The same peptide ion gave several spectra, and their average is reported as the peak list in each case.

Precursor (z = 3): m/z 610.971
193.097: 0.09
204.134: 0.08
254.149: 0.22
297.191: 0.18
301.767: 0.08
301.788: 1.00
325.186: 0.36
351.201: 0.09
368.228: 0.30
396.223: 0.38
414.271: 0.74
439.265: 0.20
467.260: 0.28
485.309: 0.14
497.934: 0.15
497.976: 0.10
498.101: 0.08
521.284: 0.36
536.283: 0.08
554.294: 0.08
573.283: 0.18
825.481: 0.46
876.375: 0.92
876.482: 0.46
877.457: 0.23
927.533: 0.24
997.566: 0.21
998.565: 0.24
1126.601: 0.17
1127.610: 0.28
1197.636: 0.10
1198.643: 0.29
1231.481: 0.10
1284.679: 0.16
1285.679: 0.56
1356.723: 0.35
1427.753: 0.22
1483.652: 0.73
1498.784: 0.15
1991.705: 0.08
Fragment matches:
414.271	y4
485.309	y5 +A
825.481	y9
254.149	b3 +GPV
325.186	b4 +A
396.223	b5 +A
467.260	b6 +A
554.294	b7 +S
536.283	b7-18
297.191	a4
368.228	a5
439.265	a6
Potential peptides:
1. GPVAAASAEAT(ph)PATAAPVAK	65%
2. GPVAAAS(ph)AEATPATAAPVAK	20%
Source protein: PTS system N-acetylglucosamine-specific EIICBA component (nagE, P09323)

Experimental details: The material is from Escherichia coli. Fragmentation by HCD.